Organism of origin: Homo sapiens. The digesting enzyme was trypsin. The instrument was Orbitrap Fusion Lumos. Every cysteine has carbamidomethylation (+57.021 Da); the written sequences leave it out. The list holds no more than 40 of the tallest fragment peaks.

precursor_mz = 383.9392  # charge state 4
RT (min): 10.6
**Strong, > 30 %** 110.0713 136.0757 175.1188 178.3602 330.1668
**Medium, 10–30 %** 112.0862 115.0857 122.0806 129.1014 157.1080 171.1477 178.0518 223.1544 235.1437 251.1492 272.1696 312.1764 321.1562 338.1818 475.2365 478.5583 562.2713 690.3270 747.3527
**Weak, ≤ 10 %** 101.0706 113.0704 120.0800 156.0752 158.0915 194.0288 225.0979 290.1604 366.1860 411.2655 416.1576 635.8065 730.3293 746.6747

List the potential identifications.
VYERTHGQSHYR
Probability correct: 0.99

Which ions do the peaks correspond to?
- 175.12: y1
- 338.18: y2
- 475.24: y3
- 562.27: y4
- 690.33: y5
- 747.35: y6
- 635.81: y10^2+
- 478.56: y11^3+
- 157.11: y1-H2O
- 158.09: y1-NH3
- 321.16: y2-NH3
- 730.33: y6-NH3
- 235.14: a2
- 225.10: internal SH
- 101.07: imm Q
- 110.07: imm H
- 112.09: imm R-NH3
- 136.08: imm Y